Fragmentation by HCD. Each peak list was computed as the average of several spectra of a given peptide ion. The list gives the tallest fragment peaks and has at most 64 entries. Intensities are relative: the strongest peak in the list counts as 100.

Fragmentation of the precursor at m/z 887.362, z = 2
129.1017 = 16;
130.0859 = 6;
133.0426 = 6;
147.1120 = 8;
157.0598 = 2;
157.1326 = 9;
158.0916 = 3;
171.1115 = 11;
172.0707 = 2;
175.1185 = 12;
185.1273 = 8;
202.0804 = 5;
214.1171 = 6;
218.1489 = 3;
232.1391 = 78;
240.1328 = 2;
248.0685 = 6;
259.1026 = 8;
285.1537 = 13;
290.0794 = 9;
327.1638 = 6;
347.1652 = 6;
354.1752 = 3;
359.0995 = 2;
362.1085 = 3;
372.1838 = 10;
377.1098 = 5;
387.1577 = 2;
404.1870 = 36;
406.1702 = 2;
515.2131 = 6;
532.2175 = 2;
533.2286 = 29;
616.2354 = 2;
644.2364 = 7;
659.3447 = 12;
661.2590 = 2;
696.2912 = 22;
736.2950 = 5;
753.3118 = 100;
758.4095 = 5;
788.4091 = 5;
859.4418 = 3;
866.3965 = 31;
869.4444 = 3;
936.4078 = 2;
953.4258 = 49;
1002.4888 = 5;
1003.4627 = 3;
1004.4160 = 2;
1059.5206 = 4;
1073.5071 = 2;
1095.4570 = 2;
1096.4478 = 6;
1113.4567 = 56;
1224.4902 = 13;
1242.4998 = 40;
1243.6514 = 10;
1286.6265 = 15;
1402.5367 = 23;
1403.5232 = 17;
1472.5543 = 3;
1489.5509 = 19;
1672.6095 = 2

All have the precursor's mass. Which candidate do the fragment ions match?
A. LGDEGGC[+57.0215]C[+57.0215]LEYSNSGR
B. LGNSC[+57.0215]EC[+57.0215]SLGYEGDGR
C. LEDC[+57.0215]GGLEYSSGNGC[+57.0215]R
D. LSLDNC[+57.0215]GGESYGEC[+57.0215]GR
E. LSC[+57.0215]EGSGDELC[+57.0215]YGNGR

Chosen: B (LGNSC[+57.0215]EC[+57.0215]SLGYEGDGR). Matches among the b and y ions: 3 for A, 18 for B, 2 for C, 3 for D and 2 for E.

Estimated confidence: 99%
Peak annotations: 133.0426: imm(C(cam)), 158.0916: y1-17, 171.1115: b2, 172.0707: int(GN), 175.1185: y1, 202.0804: int(NS), 232.1391: y2, 248.0685: int(SC[+57.0215]), 259.1026: int(GNS), 285.1537: b3, 290.0794: int(C[+57.0215]E), 347.1652: y3, 354.1752: b4-18, 359.0995: int(SC[+57.0215]E-18), 362.1085: int(NSC[+57.0215]), 372.1838: b4, 377.1098: int(SC[+57.0215]E), 387.1577: y4-17, 404.1870: y4, 515.2131: y5-18, 532.2175: b5, 533.2286: y5, 644.2364: b6-17, 661.2590: b6, 696.2912: y6, 753.3118: y7, 866.3965: y8, 936.4078: y9-17, 953.4258: y9, 1113.4567: y10, 1242.4998: y11, 1402.5367: y12, 1403.5232: y12 M+1, 1489.5509: y13